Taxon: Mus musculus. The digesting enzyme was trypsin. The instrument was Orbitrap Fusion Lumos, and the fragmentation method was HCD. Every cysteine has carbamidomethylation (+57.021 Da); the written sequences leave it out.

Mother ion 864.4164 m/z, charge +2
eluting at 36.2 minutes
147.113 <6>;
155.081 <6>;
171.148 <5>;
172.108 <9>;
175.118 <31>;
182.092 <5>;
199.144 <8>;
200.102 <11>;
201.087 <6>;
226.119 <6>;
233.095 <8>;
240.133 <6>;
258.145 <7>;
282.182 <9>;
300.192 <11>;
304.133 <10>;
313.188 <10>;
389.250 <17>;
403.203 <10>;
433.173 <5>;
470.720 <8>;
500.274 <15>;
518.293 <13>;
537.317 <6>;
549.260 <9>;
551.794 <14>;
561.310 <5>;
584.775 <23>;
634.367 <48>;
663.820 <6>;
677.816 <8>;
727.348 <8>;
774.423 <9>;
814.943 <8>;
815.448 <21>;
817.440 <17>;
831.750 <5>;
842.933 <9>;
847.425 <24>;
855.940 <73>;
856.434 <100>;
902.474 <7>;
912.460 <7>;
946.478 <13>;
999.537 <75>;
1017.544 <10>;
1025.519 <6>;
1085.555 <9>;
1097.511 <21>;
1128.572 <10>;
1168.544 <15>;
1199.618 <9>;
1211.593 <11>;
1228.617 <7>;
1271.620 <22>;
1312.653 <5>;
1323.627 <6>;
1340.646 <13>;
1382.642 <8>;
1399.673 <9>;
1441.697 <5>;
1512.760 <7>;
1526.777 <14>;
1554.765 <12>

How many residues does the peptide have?
Its length is 17 residues.

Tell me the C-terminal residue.
R = arginine.

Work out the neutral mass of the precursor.
Subtract 1.00728 from the m/z and multiply the result by 2: 1726.818 Da.

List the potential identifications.
VVTMAEPGAAS(ph)PPPPAR - 0.99

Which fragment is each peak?
y1 175.118, y5 537.317, y6 634.367, y11 1097.511, y11^2 549.260, b2 199.144, b3 300.192, y8-98 774.423, y10-98 902.474, y11-98 999.537, y11-98^2 500.274, y12-98 1128.572, y13-98 1199.618, b3-18 282.182, a2 171.148, internal-PG 155.081, internal-GAA 200.102, internal-AE 201.087, internal-PGA 226.119, internal-TM 233.095, internal-TMA 304.133, internal-VTMA 403.203, internal-TMAE 433.173

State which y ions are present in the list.
y1, y5, y6 and y11.